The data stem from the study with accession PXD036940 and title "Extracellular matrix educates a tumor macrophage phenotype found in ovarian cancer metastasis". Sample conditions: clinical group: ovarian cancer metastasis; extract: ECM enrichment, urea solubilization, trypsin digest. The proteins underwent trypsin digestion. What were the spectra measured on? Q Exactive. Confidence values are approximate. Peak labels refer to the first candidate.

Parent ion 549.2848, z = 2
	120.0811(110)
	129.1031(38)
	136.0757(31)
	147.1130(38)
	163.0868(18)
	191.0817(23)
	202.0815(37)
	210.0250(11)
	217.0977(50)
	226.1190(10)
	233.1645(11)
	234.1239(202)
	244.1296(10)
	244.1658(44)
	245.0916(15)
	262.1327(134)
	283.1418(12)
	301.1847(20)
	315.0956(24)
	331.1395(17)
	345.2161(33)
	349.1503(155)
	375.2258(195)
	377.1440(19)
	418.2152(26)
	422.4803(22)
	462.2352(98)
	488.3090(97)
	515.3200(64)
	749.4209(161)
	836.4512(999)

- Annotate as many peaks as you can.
  120.0811: Imm-F, 129.1031: y1-H2O, 147.1130: y1, 202.0815: int. SN, 234.1239: a2, 244.1296: y2-H2O, 245.0916: b2-NH3, 331.1395: b3-H2O, 349.1503: b3, 375.2258: y3, 462.2352: int. SNFI, 488.3090: y4, 749.4209: y6, 836.4512: y7

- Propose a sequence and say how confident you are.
  NFSNFILDK
Probability: 0.99

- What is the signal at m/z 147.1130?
  The peak at m/z 147.1130 is assigned to y1, which represents the last residue (K), charge 1+.

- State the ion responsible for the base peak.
  At m/z 836.4512: y7, corresponding to the last 7 residues (SNFILDK), charge 1+.